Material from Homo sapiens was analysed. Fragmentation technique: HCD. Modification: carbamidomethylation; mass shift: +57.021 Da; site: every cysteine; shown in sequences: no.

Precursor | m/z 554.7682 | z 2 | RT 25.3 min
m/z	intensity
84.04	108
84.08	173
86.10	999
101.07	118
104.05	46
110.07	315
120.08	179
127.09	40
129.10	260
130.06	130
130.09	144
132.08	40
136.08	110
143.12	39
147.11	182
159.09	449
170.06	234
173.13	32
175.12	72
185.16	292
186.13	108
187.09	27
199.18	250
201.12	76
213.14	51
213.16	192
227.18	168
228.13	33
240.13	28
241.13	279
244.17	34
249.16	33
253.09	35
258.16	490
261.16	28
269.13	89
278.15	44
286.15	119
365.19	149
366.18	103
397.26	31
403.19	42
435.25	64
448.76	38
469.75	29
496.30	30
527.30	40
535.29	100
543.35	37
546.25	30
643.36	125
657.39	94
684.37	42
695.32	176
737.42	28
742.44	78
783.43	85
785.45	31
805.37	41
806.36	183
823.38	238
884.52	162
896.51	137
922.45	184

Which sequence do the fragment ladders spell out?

Precursor: m/z 554.7682; charge: 2+; neutral mass: 1107.522 Da.

y ladder, starting at 19.018 for water plus a proton, read from the C-terminus:
y1 147.11: +128.09 = K
y2 278.15: +131.04 = M
y3 365.19: +87.04 = S
y5 535.29: +170.10 = a gap (could be A + V, or G + L/I, in either order)
y6 695.32: +160.03 = C(+57.02)
y7 823.38: +128.06 = Q
y8 922.45: +99.07 = V
What is left from the last y ion to MH+: 186.08 = W

From these steps alone: WVQC[170.10 Da]SMK.

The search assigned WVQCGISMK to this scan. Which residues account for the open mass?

Gap 170.10 -> GI (170.106)
Calculated mass 1107.521 Da; observed 1107.522 Da.

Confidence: almost certain, 99%
Labelled peaks:
immonium Q-NH3 84.04
immonium K-NH3 84.08
immonium L/I 86.10
immonium Q 101.07
immonium M 104.05
y(1)-H2O 129.10
y(1)-NH3 130.09
y(1) 147.11
immonium W 159.09
IS-CO internal 173.13
IS internal 201.12
VQ internal 228.13
a(2) 258.16
y(2) 278.15
b(2) 286.15
y(3) 365.19
y(7)-H2O²⁺ 403.19
y(5) 535.29
y(6) 695.32
y(7)-H2O 805.37
y(7)-NH3 806.36
y(7) 823.38
y(8) 922.45